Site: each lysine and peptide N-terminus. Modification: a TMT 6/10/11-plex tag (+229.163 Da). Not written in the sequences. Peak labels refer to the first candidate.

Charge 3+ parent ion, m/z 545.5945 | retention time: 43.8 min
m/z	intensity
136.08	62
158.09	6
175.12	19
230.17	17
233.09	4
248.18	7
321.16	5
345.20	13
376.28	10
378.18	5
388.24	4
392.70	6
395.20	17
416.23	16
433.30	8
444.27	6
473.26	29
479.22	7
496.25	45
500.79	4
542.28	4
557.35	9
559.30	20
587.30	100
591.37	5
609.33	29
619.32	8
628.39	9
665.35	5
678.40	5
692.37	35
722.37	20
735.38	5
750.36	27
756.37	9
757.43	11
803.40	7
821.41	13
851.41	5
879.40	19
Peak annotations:
imm(Y)	136.08
y1-NH3	158.09
y1	175.12
tag ion	230.17
y2-NH3	321.16
b1	345.20
y3-NH3	378.18
a2	388.24
y3	395.20
b2	416.23
b3	473.26
y4-NH3	479.22
y4	496.25
a4	559.30
b4	587.30
y5	609.33
y6-CH4SO	692.37
a5	722.37
b5	750.36
y6	756.37
y7-CH4SO	821.41
a6	851.41
b6	879.40
Possible sequences:
- DAGNYEM[Oxidation]ITGYR | 0.99
Formula: C67[13C]4H108N17[15N]O24S
Matched intensity: 82%
Cleavages seen: 10 of 11
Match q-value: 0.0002
Taxon: Drosophila melanogaster
Neutral mass: 1633.762 Da

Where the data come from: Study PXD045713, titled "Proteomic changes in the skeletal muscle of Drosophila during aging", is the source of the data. Sample source (organism): Drosophila melanogaster. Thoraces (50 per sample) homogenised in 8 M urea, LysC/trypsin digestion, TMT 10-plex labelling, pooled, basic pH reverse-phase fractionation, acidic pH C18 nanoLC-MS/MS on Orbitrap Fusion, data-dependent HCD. Experimental condition: run type: fraction series; strain: w1118; material: thorax (skeletal muscle), male; mixed conditions: age 1 week and 8 weeks; fraction: 10. The peptides come from proteins digested with trypsin. Acquisition details: instrument Orbitrap Fusion, fragmentation HCD.